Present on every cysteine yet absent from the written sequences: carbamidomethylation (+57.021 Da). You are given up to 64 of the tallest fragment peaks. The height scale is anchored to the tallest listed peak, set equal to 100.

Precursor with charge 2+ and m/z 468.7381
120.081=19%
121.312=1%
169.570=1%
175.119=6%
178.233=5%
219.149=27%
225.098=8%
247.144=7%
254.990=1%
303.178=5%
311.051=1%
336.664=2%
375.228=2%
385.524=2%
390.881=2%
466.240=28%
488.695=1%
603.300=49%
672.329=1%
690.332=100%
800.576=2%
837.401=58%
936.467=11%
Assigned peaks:
120.081: immonium F
175.119: y1
219.149: a2
225.098: int SH
247.144: b2
303.178: y2
336.664: y5-18(2+)
466.240: y3
603.300: y4
690.332: y5
837.401: y6
936.467: prec
Ranked matches:
  VFSHYQR (confidence 0.99)
Modifications: none | Chemical formula: C43H61N13O11 | Calculated monoisotopic mass: 935.4613 Da | Error: +0.3 ppm | Intensity explained: 94% | Bond coverage: 6 of 6 | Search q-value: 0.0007 | Source protein: Protein Mo25 (LOC118273722, A0A2H1W183) | Protein positions: 207-213 | Observed mass: 935.462 Da | Residues whose order the peaks leave open: none

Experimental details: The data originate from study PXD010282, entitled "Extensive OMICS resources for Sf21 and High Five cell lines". The study covers Spodoptera frugiperda and Trichoplusia ni. Experimental condition: strain: High Five; material: cells; extract: tryptic peptides, high pH reversed-phase prefractionated; method: MaxQuant Andromeda peak list, HCD FTMS. The digesting enzyme was trypsin. Fragments with a clear isotope pattern were recalculated as singly charged ions.